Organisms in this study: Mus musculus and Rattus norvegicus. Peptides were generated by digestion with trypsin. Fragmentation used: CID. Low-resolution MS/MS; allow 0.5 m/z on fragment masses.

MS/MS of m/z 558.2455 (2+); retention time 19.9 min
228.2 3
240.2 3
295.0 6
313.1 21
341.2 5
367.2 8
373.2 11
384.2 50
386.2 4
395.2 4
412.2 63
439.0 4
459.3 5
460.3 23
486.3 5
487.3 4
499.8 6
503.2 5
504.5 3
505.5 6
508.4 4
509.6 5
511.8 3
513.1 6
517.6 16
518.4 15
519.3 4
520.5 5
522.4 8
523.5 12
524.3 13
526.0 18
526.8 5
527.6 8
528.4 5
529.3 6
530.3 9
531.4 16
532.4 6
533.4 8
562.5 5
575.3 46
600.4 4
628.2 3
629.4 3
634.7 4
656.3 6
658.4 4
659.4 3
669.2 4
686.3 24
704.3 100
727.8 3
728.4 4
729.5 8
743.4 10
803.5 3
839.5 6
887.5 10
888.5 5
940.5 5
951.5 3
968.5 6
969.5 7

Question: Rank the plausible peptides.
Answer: [Gln->pyro-Glu]-QSNVEDSPEK
Chance of being right: 0.99

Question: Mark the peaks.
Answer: 295.0: b3-H2O, 313.1: b3, 373.2: y3, 384.2: a4, 395.2: b4-NH3, 412.2: b4, 460.3: y4, 575.3: y5, 656.3: b6, 686.3: y6-H2O, 704.3: y6, 743.4: b7, 803.5: y7, 951.5: b9-H2O, 969.5: b9